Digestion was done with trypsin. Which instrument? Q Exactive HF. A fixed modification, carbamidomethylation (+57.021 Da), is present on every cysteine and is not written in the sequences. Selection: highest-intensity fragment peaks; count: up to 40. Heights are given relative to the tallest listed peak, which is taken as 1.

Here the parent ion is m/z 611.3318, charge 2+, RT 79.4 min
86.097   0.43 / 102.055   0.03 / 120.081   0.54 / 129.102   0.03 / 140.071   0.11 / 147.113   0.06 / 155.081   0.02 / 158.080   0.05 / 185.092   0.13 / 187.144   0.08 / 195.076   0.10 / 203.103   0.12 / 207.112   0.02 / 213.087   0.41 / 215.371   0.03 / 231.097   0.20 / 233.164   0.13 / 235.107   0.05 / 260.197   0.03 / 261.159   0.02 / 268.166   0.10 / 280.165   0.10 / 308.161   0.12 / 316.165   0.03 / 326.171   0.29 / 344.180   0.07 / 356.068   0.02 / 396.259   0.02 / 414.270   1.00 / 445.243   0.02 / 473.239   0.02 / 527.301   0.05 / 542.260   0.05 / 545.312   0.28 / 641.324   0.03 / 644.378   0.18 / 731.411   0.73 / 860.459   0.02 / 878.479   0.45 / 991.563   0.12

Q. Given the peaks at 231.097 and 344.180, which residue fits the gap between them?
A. Delta = 113.083; match: leucine or isoleucine (L/I) (residue mass 113.084).

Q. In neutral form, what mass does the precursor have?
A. The value is 1220.649 Da, the product of (m/z − 1.00728) and 2.

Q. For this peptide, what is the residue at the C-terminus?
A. K (lysine).

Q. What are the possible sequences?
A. ETLFSVMPGLK [99%]

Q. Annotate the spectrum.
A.
m/z 147.113: y(1)
m/z 260.197: y(2)
m/z 414.270: y(4)
m/z 545.312: y(5)
m/z 644.378: y(6)
m/z 731.411: y(7)
m/z 878.479: y(8)
m/z 991.563: y(9)
m/z 231.097: b(2)
m/z 344.180: b(3)
m/z 129.102: y(1)-H2O
m/z 396.259: y(4)-H2O
m/z 213.087: b(2)-H2O
m/z 326.171: b(3)-H2O
m/z 473.239: b(4)-H2O
m/z 102.055: a(1)
m/z 203.103: a(2)
m/z 155.081: internal-PG
m/z 207.112: internal-FS-CO
m/z 233.164: internal-LF-CO
m/z 235.107: internal-FS
m/z 261.159: internal-LF
m/z 268.166: internal-PGL
m/z 86.097: imm. L/I
m/z 120.081: imm. F

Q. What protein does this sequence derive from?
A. Inter-alpha-trypsin inhibitor heavy chain H4 (ITIH4, Q14624), residues 816 to 826.

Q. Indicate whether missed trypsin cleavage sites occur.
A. No missed sites.

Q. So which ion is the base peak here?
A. Identity of m/z 414.270: y(4) - the last 4 residues (PGLK), charge 1+.